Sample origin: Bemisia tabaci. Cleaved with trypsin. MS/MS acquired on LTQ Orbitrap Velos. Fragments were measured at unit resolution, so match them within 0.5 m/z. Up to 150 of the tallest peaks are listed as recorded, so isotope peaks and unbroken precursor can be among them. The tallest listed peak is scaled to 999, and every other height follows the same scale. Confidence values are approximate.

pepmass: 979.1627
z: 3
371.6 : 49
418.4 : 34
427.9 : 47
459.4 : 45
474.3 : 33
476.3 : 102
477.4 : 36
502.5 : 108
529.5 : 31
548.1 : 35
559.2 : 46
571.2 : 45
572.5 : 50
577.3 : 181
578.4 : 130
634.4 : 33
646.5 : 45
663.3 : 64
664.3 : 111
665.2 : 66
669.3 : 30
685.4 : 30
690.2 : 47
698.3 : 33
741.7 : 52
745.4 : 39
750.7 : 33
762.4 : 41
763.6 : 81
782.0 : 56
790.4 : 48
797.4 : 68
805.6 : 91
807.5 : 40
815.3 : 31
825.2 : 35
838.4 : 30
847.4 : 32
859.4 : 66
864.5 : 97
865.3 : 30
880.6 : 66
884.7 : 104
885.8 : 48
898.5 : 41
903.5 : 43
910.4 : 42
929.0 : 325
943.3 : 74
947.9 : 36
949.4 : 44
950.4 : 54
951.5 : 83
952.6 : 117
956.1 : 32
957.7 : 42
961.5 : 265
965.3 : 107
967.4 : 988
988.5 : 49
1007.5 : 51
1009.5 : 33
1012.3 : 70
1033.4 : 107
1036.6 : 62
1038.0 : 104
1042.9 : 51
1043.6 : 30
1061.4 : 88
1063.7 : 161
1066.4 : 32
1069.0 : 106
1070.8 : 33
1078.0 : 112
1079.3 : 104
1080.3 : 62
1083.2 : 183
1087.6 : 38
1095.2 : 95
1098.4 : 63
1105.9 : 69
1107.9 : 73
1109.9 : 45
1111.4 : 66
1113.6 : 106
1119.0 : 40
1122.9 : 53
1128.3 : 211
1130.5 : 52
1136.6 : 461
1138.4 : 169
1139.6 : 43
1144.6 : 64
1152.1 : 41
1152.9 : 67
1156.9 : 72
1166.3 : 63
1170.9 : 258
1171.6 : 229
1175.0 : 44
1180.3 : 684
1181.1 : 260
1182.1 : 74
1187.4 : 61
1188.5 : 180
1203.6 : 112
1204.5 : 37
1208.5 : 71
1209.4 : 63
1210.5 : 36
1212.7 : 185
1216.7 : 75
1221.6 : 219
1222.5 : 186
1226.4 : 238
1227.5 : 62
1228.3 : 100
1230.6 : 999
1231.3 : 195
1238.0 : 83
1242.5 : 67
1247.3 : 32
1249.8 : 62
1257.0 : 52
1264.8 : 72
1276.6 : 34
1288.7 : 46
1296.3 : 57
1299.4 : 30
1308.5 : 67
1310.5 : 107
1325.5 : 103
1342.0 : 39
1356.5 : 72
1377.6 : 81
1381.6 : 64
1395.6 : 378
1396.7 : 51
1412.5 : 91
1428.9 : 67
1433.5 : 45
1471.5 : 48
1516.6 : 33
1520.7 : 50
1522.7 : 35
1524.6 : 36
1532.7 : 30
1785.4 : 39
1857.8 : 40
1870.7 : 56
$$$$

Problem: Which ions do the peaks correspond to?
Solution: 476.3 is y4 | 577.3 is y5 +T | 664.3 is y6 +S | 763.6 is y7 +V | 864.5 is y8 +T | 965.3 is y9 +T | 1079.3 is y10 +N | 1226.4 is y11 +F | 1325.5 is y12 +V | 1412.5 is y13 +S | 1144.6 is b10 | 929.0 is b16²⁺ | 1136.6 is b20²⁺ | 1180.3 is b21²⁺ +S | 1230.6 is b22²⁺ +T | 1395.6 is b25²⁺ +PMT | 1061.4 is y10-H2O | 1078.0 is b19-H2O²⁺ | 1221.6 is b22-H2O²⁺ | 477.4 is y4 13C | 1080.3 is y10 13C | 1227.5 is y11 13C

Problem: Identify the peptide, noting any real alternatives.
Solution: KLGFEDLDIIDYTSVFNTTVSTPMTK [0.99]